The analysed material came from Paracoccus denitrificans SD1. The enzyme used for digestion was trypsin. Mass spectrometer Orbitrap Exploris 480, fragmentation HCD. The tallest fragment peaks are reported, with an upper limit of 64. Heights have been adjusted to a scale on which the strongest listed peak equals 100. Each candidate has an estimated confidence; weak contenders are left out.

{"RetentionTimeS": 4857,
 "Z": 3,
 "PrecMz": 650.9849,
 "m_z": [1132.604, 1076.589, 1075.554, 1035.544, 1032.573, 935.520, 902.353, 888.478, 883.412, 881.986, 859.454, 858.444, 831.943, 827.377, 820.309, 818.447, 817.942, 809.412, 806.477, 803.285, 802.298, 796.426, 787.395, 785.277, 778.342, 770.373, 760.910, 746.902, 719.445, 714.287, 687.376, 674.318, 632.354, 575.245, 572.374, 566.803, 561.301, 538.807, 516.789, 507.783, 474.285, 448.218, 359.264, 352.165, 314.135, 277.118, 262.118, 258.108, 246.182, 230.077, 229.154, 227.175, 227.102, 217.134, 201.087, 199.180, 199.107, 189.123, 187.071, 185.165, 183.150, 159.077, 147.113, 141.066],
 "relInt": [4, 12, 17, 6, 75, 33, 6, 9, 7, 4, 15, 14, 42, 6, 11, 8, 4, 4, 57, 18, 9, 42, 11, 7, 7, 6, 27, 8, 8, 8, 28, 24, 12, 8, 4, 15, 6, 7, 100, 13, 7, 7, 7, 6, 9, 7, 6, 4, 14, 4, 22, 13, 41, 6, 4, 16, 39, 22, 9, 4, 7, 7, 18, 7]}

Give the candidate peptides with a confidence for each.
{"GEDNFEAGVPESFNVLVK": "99%"}

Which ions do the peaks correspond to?
516.79 = y9^2 | 1032.57 = y9 | 806.48 = y7 | 227.10 = int PE | 199.11 = int PE-CO | 935.52 = y8 | 674.32 = int PESFNV | 229.15 = y2-NH3 | 147.11 = y1 | 803.29 = b8-NH3 | 246.18 = y2 | 507.78 = y9-H2O^2 | 820.31 = b8 | 187.07 = b2 | 802.30 = b8-H2O | 314.14 = int PES | 719.45 = y6 | 575.25 = int PESFN | 359.26 = y3 | 159.08 = a2 | 277.12 = int FE | 448.22 = int SFNV | 902.35 = b9-NH3 | 262.12 = int NF | 258.11 = int EAG | 572.37 = y5 | 230.08 = int DN | 201.09 = int EA

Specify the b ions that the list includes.
b2 and b8.

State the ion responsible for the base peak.
m/z 516.789 corresponds to y9^2, i.e. the last 9 residues (PESFNVLVK), charge 2+.